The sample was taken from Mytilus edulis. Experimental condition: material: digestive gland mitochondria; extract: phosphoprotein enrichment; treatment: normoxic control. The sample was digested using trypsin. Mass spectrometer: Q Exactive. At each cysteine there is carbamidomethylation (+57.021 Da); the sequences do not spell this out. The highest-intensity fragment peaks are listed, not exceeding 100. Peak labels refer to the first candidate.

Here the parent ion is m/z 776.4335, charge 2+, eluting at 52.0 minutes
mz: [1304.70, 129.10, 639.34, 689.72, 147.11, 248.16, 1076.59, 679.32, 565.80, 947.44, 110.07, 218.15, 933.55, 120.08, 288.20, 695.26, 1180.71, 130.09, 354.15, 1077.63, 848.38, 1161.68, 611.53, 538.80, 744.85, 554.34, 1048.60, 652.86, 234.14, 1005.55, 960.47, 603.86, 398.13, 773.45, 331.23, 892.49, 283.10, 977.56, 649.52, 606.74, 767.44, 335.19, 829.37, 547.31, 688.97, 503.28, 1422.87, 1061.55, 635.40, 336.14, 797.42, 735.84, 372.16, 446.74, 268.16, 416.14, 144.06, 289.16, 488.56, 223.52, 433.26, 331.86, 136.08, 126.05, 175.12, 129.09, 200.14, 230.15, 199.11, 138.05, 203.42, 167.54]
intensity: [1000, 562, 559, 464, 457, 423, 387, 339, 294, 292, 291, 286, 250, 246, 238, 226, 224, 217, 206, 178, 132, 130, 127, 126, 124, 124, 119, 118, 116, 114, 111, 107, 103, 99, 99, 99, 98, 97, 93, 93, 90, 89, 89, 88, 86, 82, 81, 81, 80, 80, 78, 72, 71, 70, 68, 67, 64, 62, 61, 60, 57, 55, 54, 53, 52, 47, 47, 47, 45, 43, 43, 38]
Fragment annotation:
110.07	H immonium
120.08	F immonium
129.10	y1-H2O
130.09	y1-NH3
147.11	y1
230.15	y2-H2O
248.16	y2
354.15	b3-H2O
372.16	b3
446.74	b8^2
503.28	b9^2
538.80	b10^2
547.31	y5
652.86	b12^2
767.44	precursor-H2O^2
892.49	b8
1005.55	b9
1048.60	a10
1076.59	b10
1180.71	y11
1304.70	b12
Leading candidate: FSHPRPVAIALDTK (confidence 0.90)
Modified residues: none; Elemental formula: C71H114N20O19; Intensity explained: 44%; Protein match: Pyruvate kinase (MEDL_53070, A0A8S3U4G4); Position in protein: 224-237; Species: Mytilus edulis; Precursor neutral mass: 1550.852 Da; Order not fixed by the main ion series: F1-H3, P4-A8, L11-D12